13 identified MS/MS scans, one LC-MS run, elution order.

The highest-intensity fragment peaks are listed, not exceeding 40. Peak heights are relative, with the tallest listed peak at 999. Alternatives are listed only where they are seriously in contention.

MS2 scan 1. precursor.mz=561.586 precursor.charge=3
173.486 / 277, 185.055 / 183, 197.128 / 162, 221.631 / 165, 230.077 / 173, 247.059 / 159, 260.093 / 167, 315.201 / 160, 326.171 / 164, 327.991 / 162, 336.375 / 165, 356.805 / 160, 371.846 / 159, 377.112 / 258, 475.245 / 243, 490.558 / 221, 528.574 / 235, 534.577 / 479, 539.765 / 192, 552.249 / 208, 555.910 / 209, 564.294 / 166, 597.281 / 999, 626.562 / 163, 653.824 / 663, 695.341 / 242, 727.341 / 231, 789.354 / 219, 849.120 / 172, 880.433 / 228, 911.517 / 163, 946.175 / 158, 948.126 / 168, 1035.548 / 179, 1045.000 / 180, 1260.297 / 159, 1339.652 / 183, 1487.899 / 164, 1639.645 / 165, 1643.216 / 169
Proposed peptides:
#1 DNM(ox)IDEFNRPNSSK (good)
Formula: C68H107N21O27S | From protein: Chromatin-remodelling complex ATPase ISWI2 (CHLRE_12g508150v5, Q4JLR9) | Organism: Chlamydomonas reinhardtii | Order taken from the database: D1-N2, F7-K14
Peaks accounted for:
173.486 / 277 ?, 185.055 / 183 ?, 197.128 / 162 ?, 221.631 / 165 ?, 230.077 / 173 b2, 247.059 / 159 ?, 260.093 / 167 ?, 315.201 / 160 ?, 326.171 / 164 ?, 327.991 / 162 ?, 336.375 / 165 ?, 356.805 / 160 ?, 371.846 / 159 ?, 377.112 / 258 b3, 475.245 / 243 y8++, 490.558 / 221 ?, 528.574 / 235 ?, 534.577 / 479 ?, 539.765 / 192 y9++, 552.249 / 208 ?, 555.910 / 209 precursor-NH3+++, 564.294 / 166 ?, 597.281 / 999 y10++, 626.562 / 163 ?, 653.824 / 663 y11++, 695.341 / 242 y12-CH4SO++, 727.341 / 231 y12++, 789.354 / 219 ?, 849.120 / 172 ?, 880.433 / 228 ?, 911.517 / 163 ?, 946.175 / 158 ?, 948.126 / 168 ?, 1035.548 / 179 ?, 1045.000 / 180 ?, 1260.297 / 159 ?, 1339.652 / 183 ?, 1487.899 / 164 ?, 1639.645 / 165 ?, 1643.216 / 169 ?

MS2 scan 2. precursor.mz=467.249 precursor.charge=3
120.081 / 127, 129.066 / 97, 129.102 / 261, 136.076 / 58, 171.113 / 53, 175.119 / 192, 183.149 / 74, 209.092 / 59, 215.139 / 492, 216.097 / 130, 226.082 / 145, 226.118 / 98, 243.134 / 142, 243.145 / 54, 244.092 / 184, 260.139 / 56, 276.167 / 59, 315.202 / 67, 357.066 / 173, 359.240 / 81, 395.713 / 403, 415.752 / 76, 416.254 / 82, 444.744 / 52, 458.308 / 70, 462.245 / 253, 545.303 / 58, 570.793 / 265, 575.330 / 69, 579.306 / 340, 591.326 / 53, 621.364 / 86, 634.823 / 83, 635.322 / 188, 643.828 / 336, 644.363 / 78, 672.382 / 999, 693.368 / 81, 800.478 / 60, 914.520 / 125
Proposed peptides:
#1 LENENKPIWTR (firm)
Formula: C62H98N18O19 | From protein: Heat shock protein 90C (HSP90C, Q66T67) | Organism: Chlamydomonas reinhardtii | Order taken from the database: N3-E4
Peaks accounted for:
120.081 / 127 ?, 129.066 / 97 ?, 129.102 / 261 ?, 136.076 / 58 ?, 171.113 / 53 ?, 175.119 / 192 y1, 183.149 / 74 ?, 209.092 / 59 ?, 215.139 / 492 a2, 216.097 / 130 internal-EN-CO, 226.082 / 145 internal-EN-H2O, 226.118 / 98 ?, 243.134 / 142 b2, 243.145 / 54 internal-NK, 244.092 / 184 internal-EN, 260.139 / 56 ?, 276.167 / 59 y2, 315.202 / 67 ?, 357.066 / 173 ?, 359.240 / 81 ?, 395.713 / 403 ?, 415.752 / 76 ?, 416.254 / 82 ?, 444.744 / 52 ?, 458.308 / 70 ?, 462.245 / 253 y3, 545.303 / 58 ?, 570.793 / 265 y9-NH3++, 575.330 / 69 y4, 579.306 / 340 y9++, 591.326 / 53 ?, 621.364 / 86 ?, 634.823 / 83 y10-H2O++, 635.322 / 188 ?, 643.828 / 336 y10++, 644.363 / 78 ?, 672.382 / 999 y5, 693.368 / 81 ?, 800.478 / 60 y6, 914.520 / 125 y7

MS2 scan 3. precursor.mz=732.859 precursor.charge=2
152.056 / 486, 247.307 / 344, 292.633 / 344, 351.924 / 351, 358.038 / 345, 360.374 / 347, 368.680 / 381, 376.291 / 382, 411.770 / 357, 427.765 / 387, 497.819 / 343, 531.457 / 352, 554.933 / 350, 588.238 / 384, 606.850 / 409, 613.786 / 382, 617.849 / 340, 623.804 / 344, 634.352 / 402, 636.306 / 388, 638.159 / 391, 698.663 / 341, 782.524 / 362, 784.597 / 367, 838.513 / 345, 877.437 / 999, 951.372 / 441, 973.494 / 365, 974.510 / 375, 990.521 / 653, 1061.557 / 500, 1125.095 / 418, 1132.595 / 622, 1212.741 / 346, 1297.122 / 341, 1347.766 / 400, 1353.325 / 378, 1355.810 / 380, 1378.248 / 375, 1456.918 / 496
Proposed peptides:
#1 GQM(ox)AALQDSLATSR (good)
Formula: C58H101N19O23S | From protein: NUA/TPR/MLP1-2-like domain-containing protein (CHLRE_11g468356v5, A0A2K3D847) | Organism: Chlamydomonas reinhardtii | Order taken from the database: G1-M3, Q7-D8, S9-R14
Peaks accounted for:
152.056 / 486 ?, 247.307 / 344 ?, 292.633 / 344 ?, 351.924 / 351 ?, 358.038 / 345 ?, 360.374 / 347 ?, 368.680 / 381 ?, 376.291 / 382 ?, 411.770 / 357 ?, 427.765 / 387 ?, 497.819 / 343 ?, 531.457 / 352 ?, 554.933 / 350 ?, 588.238 / 384 ?, 606.850 / 409 ?, 613.786 / 382 ?, 617.849 / 340 ?, 623.804 / 344 ?, 634.352 / 402 y6, 636.306 / 388 ?, 638.159 / 391 ?, 698.663 / 341 ?, 782.524 / 362 ?, 784.597 / 367 ?, 838.513 / 345 ?, 877.437 / 999 y8, 951.372 / 441 ?, 973.494 / 365 y9-NH3, 974.510 / 375 ?, 990.521 / 653 y9, 1061.557 / 500 y10, 1125.095 / 418 ?, 1132.595 / 622 y11, 1212.741 / 346 ?, 1297.122 / 341 ?, 1347.766 / 400 ?, 1353.325 / 378 ?, 1355.810 / 380 ?, 1378.248 / 375 ?, 1456.918 / 496 ?

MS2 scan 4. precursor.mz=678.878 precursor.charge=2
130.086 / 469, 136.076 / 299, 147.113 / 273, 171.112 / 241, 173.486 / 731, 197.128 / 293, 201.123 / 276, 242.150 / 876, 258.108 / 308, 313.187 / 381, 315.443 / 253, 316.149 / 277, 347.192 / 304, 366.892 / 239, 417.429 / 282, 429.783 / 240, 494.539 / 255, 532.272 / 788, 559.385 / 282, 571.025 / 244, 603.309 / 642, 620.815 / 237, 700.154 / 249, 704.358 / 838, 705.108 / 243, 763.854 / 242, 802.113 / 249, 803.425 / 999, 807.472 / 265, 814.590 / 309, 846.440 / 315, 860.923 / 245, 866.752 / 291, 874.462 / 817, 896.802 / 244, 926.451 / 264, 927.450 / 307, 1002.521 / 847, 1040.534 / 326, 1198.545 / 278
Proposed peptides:
#1 GALIQAVTAGGAAEK (firm)
Formula: C58H101N17O20 | From protein: Uncharacterized protein (CHLRE_01g028350v5, A8HQB3) | Organism: Chlamydomonas reinhardtii | Order taken from the database: G1-L3, G10-A12, A13-E14
Peaks accounted for:
130.086 / 469 y1-NH3, 136.076 / 299 ?, 147.113 / 273 y1, 171.112 / 241 internal-AV, 173.486 / 731 ?, 197.128 / 293 ?, 201.123 / 276 internal-VT, 242.150 / 876 b3, 258.108 / 308 ?, 313.187 / 381 internal-IQA, 315.443 / 253 ?, 316.149 / 277 ?, 347.192 / 304 y3, 366.892 / 239 ?, 417.429 / 282 ?, 429.783 / 240 ?, 494.539 / 255 ?, 532.272 / 788 y6, 559.385 / 282 ?, 571.025 / 244 ?, 603.309 / 642 y7, 620.815 / 237 ?, 700.154 / 249 ?, 704.358 / 838 y8, 705.108 / 243 ?, 763.854 / 242 ?, 802.113 / 249 ?, 803.425 / 999 y9, 807.472 / 265 b9-H2O, 814.590 / 309 ?, 846.440 / 315 ?, 860.923 / 245 ?, 866.752 / 291 ?, 874.462 / 817 y10, 896.802 / 244 ?, 926.451 / 264 ?, 927.450 / 307 ?, 1002.521 / 847 y11, 1040.534 / 326 ?, 1198.545 / 278 ?

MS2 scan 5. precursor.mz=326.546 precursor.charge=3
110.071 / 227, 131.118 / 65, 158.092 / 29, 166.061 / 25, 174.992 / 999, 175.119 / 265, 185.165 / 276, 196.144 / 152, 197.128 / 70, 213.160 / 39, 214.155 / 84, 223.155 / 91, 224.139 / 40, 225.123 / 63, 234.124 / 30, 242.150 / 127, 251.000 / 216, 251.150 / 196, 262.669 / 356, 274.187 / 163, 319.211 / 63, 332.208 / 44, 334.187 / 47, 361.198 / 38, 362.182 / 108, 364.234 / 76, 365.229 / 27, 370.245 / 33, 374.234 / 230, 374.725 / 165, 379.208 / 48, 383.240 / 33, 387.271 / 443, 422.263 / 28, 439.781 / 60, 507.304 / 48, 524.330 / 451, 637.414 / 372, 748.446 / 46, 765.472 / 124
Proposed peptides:
#1 VIQLHLVR (firm)
Formula: C45H80N14O10 | From protein: Chalcone-flavonone isomerase family protein (CHLRE_12g517100v5, A0A2K3D3T8) | Organism: Chlamydomonas reinhardtii | Order taken from the database: none
Peaks accounted for:
110.071 / 227 H immonium, 131.118 / 65 ?, 158.092 / 29 y1-NH3, 166.061 / 25 ?, 174.992 / 999 ?, 175.119 / 265 y1, 185.165 / 276 a2, 196.144 / 152 ?, 197.128 / 70 ?, 213.160 / 39 b2, 214.155 / 84 internal-IQ-CO, 223.155 / 91 internal-LH-CO, 224.139 / 40 ?, 225.123 / 63 ?, 234.124 / 30 ?, 242.150 / 127 internal-IQ, 251.000 / 216 ?, 251.150 / 196 internal-LH, 262.669 / 356 y4++, 274.187 / 163 y2, 319.211 / 63 y5++, 332.208 / 44 ?, 334.187 / 47 ?, 361.198 / 38 ?, 362.182 / 108 ?, 364.234 / 76 internal-LHL, 365.229 / 27 ?, 370.245 / 33 y3-NH3, 374.234 / 230 ?, 374.725 / 165 y6-NH3++, 379.208 / 48 internal-QLH, 383.240 / 33 y6++, 387.271 / 443 y3, 422.263 / 28 ?, 439.781 / 60 y7++, 507.304 / 48 y4-NH3, 524.330 / 451 y4, 637.414 / 372 y5, 748.446 / 46 y6-NH3, 765.472 / 124 y6

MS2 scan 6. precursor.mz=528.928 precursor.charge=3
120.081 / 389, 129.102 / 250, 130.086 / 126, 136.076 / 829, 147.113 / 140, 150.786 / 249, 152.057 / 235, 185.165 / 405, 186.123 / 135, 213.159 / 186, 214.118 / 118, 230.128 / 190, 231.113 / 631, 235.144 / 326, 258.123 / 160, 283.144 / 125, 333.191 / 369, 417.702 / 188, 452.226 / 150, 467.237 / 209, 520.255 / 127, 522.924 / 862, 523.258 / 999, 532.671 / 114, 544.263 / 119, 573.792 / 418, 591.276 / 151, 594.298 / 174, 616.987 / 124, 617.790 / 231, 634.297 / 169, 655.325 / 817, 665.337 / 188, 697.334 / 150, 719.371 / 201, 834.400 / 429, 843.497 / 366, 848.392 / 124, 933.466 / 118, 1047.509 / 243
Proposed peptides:
#1 QFYVNVDKEEWK (firm)
Formula: C74H105N17O22 | From protein: RNA helicase (CHLRE_06g298650v5, A0A2K3DQS2) | Organism: Chlamydomonas reinhardtii | Order taken from the database: Q1-F2
Peaks accounted for:
120.081 / 389 F immonium, 129.102 / 250 y1-H2O, 130.086 / 126 y1-NH3, 136.076 / 829 Y immonium, 147.113 / 140 y1, 150.786 / 249 ?, 152.057 / 235 ?, 185.165 / 405 ?, 186.123 / 135 internal-VN-CO, 213.159 / 186 ?, 214.118 / 118 internal-VN, 230.128 / 190 ?, 231.113 / 631 ?, 235.144 / 326 ?, 258.123 / 160 b2-H2O, 283.144 / 125 ?, 333.191 / 369 y2, 417.702 / 188 y6++, 452.226 / 150 ?, 467.237 / 209 y7++, 520.255 / 127 b4-H2O, 522.924 / 862 precursor-H2O+++, 523.258 / 999 precursor-H2O+++ isotope, 532.671 / 114 ?, 544.263 / 119 ?, 573.792 / 418 y9++, 591.276 / 151 y4, 594.298 / 174 ?, 616.987 / 124 ?, 617.790 / 231 b10-H2O++, 634.297 / 169 b5-H2O, 655.325 / 817 y10++, 665.337 / 188 ?, 697.334 / 150 ?, 719.371 / 201 y5, 834.400 / 429 y6, 843.497 / 366 ?, 848.392 / 124 b7-H2O, 933.466 / 118 y7, 1047.509 / 243 y8

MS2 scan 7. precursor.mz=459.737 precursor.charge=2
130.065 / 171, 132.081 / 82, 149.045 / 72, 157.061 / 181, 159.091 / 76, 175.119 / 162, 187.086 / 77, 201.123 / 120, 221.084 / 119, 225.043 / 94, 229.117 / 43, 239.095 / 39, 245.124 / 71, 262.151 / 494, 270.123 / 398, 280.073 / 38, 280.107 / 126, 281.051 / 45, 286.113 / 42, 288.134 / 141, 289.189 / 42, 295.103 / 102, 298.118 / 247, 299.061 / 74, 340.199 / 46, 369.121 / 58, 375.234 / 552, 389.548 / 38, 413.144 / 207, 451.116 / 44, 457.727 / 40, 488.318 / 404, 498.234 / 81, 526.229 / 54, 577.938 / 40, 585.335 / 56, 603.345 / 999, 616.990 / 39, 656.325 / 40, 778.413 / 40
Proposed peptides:
#1 EWDLLSR (firm)
Formula: C41H63N11O13 | From protein: argininosuccinate synthase (CHLRE_09g416050v5, A8J506) | Organism: Chlamydomonas reinhardtii | Order taken from the database: E1-W2
Peaks accounted for:
130.065 / 171 ?, 132.081 / 82 ?, 149.045 / 72 ?, 157.061 / 181 ?, 159.091 / 76 W immonium, 175.119 / 162 y1, 187.086 / 77 ?, 201.123 / 120 internal-LS, 221.084 / 119 ?, 225.043 / 94 ?, 229.117 / 43 internal-DL, 239.095 / 39 ?, 245.124 / 71 y2-NH3, 262.151 / 494 y2, 270.123 / 398 ?, 280.073 / 38 ?, 280.107 / 126 ?, 281.051 / 45 ?, 286.113 / 42 ?, 288.134 / 141 a2, 289.189 / 42 ?, 295.103 / 102 ?, 298.118 / 247 b2-H2O, 299.061 / 74 ?, 340.199 / 46 ?, 369.121 / 58 ?, 375.234 / 552 y3, 389.548 / 38 ?, 413.144 / 207 b3-H2O, 451.116 / 44 ?, 457.727 / 40 ?, 488.318 / 404 y4, 498.234 / 81 ?, 526.229 / 54 b4-H2O, 577.938 / 40 ?, 585.335 / 56 y5-H2O, 603.345 / 999 y5, 616.990 / 39 ?, 656.325 / 40 ?, 778.413 / 40 ?

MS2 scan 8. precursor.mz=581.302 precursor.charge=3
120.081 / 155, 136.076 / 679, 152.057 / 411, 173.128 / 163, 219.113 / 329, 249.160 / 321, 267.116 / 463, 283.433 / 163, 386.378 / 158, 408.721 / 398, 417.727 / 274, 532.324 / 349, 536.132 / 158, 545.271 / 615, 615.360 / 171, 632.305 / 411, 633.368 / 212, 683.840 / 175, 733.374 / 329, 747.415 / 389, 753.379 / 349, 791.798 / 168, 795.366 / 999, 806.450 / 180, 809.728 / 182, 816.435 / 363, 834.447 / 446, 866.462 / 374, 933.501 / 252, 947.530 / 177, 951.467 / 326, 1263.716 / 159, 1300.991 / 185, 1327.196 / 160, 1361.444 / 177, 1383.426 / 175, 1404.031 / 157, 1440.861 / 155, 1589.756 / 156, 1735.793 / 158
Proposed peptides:
#1 RLYVTNSLYSPWDK (firm)
Formula: C81H120N20O23 | From protein: Uncharacterized protein (CHLRE_03g166050v5, A8IFC8) | Organism: Chlamydomonas reinhardtii | Order taken from the database: R1-V4, P11-K14
Peaks accounted for:
120.081 / 155 ?, 136.076 / 679 Y immonium, 152.057 / 411 ?, 173.128 / 163 ?, 219.113 / 329 ?, 249.160 / 321 ?, 267.116 / 463 ?, 283.433 / 163 ?, 386.378 / 158 ?, 408.721 / 398 b7-H2O++, 417.727 / 274 b7++, 532.324 / 349 b4, 536.132 / 158 ?, 545.271 / 615 y4, 615.360 / 171 b5-H2O, 632.305 / 411 y5, 633.368 / 212 b5, 683.840 / 175 ?, 733.374 / 329 ?, 747.415 / 389 b6, 753.379 / 349 ?, 791.798 / 168 ?, 795.366 / 999 y6, 806.450 / 180 a7, 809.728 / 182 ?, 816.435 / 363 b7-H2O, 834.447 / 446 b7, 866.462 / 374 ?, 933.501 / 252 ?, 947.530 / 177 b8, 951.467 / 326 ?, 1263.716 / 159 ?, 1300.991 / 185 ?, 1327.196 / 160 ?, 1361.444 / 177 ?, 1383.426 / 175 ?, 1404.031 / 157 ?, 1440.861 / 155 ?, 1589.756 / 156 ?, 1735.793 / 158 ?

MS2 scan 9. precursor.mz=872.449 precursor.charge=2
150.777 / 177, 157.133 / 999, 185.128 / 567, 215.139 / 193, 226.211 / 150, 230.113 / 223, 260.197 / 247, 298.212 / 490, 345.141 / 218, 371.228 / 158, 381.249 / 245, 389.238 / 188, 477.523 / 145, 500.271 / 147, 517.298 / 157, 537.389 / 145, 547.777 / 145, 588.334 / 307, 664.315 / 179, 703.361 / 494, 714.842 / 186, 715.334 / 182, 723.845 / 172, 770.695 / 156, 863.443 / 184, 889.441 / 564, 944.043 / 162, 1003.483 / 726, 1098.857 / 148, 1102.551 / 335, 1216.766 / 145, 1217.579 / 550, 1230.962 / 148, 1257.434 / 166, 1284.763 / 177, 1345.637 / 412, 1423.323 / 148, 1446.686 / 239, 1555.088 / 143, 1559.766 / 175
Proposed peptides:
#1 AILTQDVNWDAQELK (firm)
Formula: C77H122N20O26 | From protein: Uncharacterized protein (CHLRE_08g382800v5, A0A2K3DI58) | Organism: Chlamydomonas reinhardtii | Order taken from the database: A1-I2, L14-K15
Peaks accounted for:
150.777 / 177 ?, 157.133 / 999 a2, 185.128 / 567 b2, 215.139 / 193 internal-LT, 226.211 / 150 ?, 230.113 / 223 internal-TQ, 260.197 / 247 y2, 298.212 / 490 b3, 345.141 / 218 internal-TQD, 371.228 / 158 y3-H2O, 381.249 / 245 b4-H2O, 389.238 / 188 y3, 477.523 / 145 ?, 500.271 / 147 y4-NH3, 517.298 / 157 y4, 537.389 / 145 ?, 547.777 / 145 ?, 588.334 / 307 y5, 664.315 / 179 y11-H2O++, 703.361 / 494 y6, 714.842 / 186 y12-H2O++, 715.334 / 182 y12-NH3++, 723.845 / 172 y12++, 770.695 / 156 ?, 863.443 / 184 precursor-H2O++, 889.441 / 564 y7, 944.043 / 162 ?, 1003.483 / 726 y8, 1098.857 / 148 ?, 1102.551 / 335 y9, 1216.766 / 145 ?, 1217.579 / 550 y10, 1230.962 / 148 ?, 1257.434 / 166 ?, 1284.763 / 177 ?, 1345.637 / 412 y11, 1423.323 / 148 ?, 1446.686 / 239 y12, 1555.088 / 143 ?, 1559.766 / 175 y13

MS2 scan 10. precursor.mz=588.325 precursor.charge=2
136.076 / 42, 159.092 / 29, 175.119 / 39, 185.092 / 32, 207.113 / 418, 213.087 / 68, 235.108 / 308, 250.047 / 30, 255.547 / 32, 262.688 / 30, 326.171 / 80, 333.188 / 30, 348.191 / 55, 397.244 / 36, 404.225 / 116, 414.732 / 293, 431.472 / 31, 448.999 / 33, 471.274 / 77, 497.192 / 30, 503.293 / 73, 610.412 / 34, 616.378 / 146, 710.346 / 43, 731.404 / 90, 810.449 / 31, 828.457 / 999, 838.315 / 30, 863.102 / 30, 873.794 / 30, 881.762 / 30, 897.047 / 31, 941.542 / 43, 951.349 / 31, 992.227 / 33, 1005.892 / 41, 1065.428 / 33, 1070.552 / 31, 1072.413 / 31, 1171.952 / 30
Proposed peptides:
#1 SFIPDLVAASR (firm)
Formula: C53H86N14O16 | From protein: Uncharacterized protein (CHLRE_03g146487v5, A8J2W2) | Organism: Chlamydomonas reinhardtii | Order taken from the database: S1-F2, A9-S10
Peaks accounted for:
136.076 / 42 ?, 159.092 / 29 ?, 175.119 / 39 y1, 185.092 / 32 internal-PD-CO, 207.113 / 418 a2, 213.087 / 68 internal-PD, 235.108 / 308 b2, 250.047 / 30 ?, 255.547 / 32 ?, 262.688 / 30 ?, 326.171 / 80 internal-IPD, 333.188 / 30 y3, 348.191 / 55 b3, 397.244 / 36 ?, 404.225 / 116 y4, 414.732 / 293 y8++, 431.472 / 31 ?, 448.999 / 33 ?, 471.274 / 77 y9++, 497.192 / 30 ?, 503.293 / 73 y5, 610.412 / 34 ?, 616.378 / 146 y6, 710.346 / 43 ?, 731.404 / 90 y7, 810.449 / 31 y8-H2O, 828.457 / 999 y8, 838.315 / 30 ?, 863.102 / 30 ?, 873.794 / 30 ?, 881.762 / 30 ?, 897.047 / 31 ?, 941.542 / 43 y9, 951.349 / 31 ?, 992.227 / 33 ?, 1005.892 / 41 ?, 1065.428 / 33 ?, 1070.552 / 31 ?, 1072.413 / 31 ?, 1171.952 / 30 ?

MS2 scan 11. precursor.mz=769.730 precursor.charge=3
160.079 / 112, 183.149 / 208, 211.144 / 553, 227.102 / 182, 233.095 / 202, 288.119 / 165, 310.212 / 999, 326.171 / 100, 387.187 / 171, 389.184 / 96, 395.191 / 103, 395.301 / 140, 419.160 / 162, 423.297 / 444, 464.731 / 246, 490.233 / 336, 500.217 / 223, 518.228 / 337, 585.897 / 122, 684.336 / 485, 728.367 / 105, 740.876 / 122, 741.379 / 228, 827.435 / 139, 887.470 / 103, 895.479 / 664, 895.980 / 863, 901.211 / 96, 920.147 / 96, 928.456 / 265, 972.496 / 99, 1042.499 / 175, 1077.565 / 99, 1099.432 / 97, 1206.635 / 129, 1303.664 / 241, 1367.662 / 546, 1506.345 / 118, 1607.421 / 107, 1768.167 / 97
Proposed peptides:
#1 MTEGVPLVIPEVNPEAM(ox)SHIK (good)
Formula: C101H167N25O32S2 | From protein: aspartate-semialdehyde dehydrogenase (CHLRE_09g389689v5, A8J173) | Organism: Chlamydomonas reinhardtii | Order taken from the database: M1-T2, E3-G4, P6-L7, P10-V12, P14-K21
Peaks accounted for:
160.079 / 112 ?, 183.149 / 208 ?, 211.144 / 553 ?, 227.102 / 182 ?, 233.095 / 202 b2, 288.119 / 165 internal-TEG, 310.212 / 999 internal-VPL, 326.171 / 100 internal-PEV, 387.187 / 171 internal-TEGV, 389.184 / 96 ?, 395.191 / 103 ?, 395.301 / 140 ?, 419.160 / 162 b4, 423.297 / 444 internal-PLVI, 464.731 / 246 y8++, 490.233 / 336 a5, 500.217 / 223 b5-H2O, 518.228 / 337 b5, 585.897 / 122 ?, 684.336 / 485 y12++, 728.367 / 105 b7, 740.876 / 122 y13++, 741.379 / 228 ?, 827.435 / 139 b8, 887.470 / 103 ?, 895.479 / 664 y16++, 895.980 / 863 y16++ isotope, 901.211 / 96 ?, 920.147 / 96 ?, 928.456 / 265 y8, 972.496 / 99 ?, 1042.499 / 175 y9, 1077.565 / 99 y10-CH4SO, 1099.432 / 97 ?, 1206.635 / 129 ?, 1303.664 / 241 y12-CH4SO, 1367.662 / 546 y12, 1506.345 / 118 ?, 1607.421 / 107 ?, 1768.167 / 97 ?

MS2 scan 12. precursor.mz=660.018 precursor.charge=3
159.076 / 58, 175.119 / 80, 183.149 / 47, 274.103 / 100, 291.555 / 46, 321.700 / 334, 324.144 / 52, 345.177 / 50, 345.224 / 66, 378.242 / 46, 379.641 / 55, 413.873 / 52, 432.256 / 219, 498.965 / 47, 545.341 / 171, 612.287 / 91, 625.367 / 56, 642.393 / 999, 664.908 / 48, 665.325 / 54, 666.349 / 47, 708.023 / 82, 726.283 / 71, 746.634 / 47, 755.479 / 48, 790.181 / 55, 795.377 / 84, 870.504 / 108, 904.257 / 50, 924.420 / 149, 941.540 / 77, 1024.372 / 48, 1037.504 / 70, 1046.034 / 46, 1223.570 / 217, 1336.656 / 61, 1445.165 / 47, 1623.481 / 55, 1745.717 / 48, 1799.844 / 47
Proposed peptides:
#1 TGDVWHVELADLPLSGLR (firm)
Formula: C89H140N24O27 | From protein: isoamylase (CHLRE_03g207713v5, A0A2K3DZS6) | Organism: Chlamydomonas reinhardtii | Order taken from the database: T1-G2, V4-V7, G16-L17
Peaks accounted for:
159.076 / 58 b2, 175.119 / 80 y1, 183.149 / 47 ?, 274.103 / 100 b3, 291.555 / 46 ?, 321.700 / 334 y6++, 324.144 / 52 internal-WH, 345.177 / 50 ?, 345.224 / 66 y3, 378.242 / 46 y7++, 379.641 / 55 ?, 413.873 / 52 ?, 432.256 / 219 y4, 498.965 / 47 ?, 545.341 / 171 y5, 612.287 / 91 b11++, 625.367 / 56 y6-NH3, 642.393 / 999 y6, 664.908 / 48 ?, 665.325 / 54 ?, 666.349 / 47 ?, 708.023 / 82 ?, 726.283 / 71 ?, 746.634 / 47 ?, 755.479 / 48 y7, 790.181 / 55 ?, 795.377 / 84 b7, 870.504 / 108 y8, 904.257 / 50 ?, 924.420 / 149 b8, 941.540 / 77 y9, 1024.372 / 48 ?, 1037.504 / 70 b9, 1046.034 / 46 ?, 1223.570 / 217 b11, 1336.656 / 61 b12, 1445.165 / 47 ?, 1623.481 / 55 ?, 1745.717 / 48 ?, 1799.844 / 47 ?

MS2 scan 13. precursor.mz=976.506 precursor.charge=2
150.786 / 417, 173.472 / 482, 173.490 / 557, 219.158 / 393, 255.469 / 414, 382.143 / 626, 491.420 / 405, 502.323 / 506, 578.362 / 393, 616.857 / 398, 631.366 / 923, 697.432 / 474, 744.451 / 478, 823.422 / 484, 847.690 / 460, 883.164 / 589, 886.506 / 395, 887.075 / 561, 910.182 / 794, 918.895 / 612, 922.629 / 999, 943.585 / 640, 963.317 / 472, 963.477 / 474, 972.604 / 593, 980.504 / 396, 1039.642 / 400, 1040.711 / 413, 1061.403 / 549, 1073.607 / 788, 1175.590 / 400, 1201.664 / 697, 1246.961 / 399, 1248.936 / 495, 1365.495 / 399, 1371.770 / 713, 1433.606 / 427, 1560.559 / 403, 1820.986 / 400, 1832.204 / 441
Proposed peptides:
#1 SFM(ox)AQGLQSELIELLEK (good)
Formula: C86H142N20O29S | From protein: Clathrin heavy chain (CHLRE_02g101400v5, A0A2K3E2B8) | Organism: Chlamydomonas reinhardtii | Order taken from the database: S1-M3, A4-Q5, G6-L7, S9-L11, L14-K17
Peaks accounted for:
150.786 / 417 ?, 173.472 / 482 ?, 173.490 / 557 ?, 219.158 / 393 ?, 255.469 / 414 ?, 382.143 / 626 b3, 491.420 / 405 ?, 502.323 / 506 y4, 578.362 / 393 ?, 616.857 / 398 ?, 631.366 / 923 y5, 697.432 / 474 ?, 744.451 / 478 y6, 823.422 / 484 ?, 847.690 / 460 ?, 883.164 / 589 ?, 886.506 / 395 ?, 887.075 / 561 ?, 910.182 / 794 ?, 918.895 / 612 ?, 922.629 / 999 ?, 943.585 / 640 ?, 963.317 / 472 ?, 963.477 / 474 ?, 972.604 / 593 ?, 980.504 / 396 ?, 1039.642 / 400 ?, 1040.711 / 413 ?, 1061.403 / 549 ?, 1073.607 / 788 y9, 1175.590 / 400 ?, 1201.664 / 697 y10, 1246.961 / 399 ?, 1248.936 / 495 ?, 1365.495 / 399 ?, 1371.770 / 713 y12, 1433.606 / 427 ?, 1560.559 / 403 ?, 1820.986 / 400 ?, 1832.204 / 441 ?

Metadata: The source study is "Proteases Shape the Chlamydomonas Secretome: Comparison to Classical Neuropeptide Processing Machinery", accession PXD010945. This sample is of Chlamydomonas reinhardtii origin. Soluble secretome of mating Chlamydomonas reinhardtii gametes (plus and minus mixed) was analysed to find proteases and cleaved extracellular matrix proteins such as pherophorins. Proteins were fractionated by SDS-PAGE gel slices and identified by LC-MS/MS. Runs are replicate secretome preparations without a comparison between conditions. Soluble mating secretome separated by SDS-PAGE, gel slices in-gel digested with trypsin; nanoUPLC C18 reversed-phase, 3-35% acetonitrile gradient, Orbitrap Fusion DDA; Mascot search. Sample details: material: soluble secretome of mating gametes; extract: SDS-PAGE gel slice, tryptic digest. Protease for the digest: trypsin. Recorded on Orbitrap Fusion.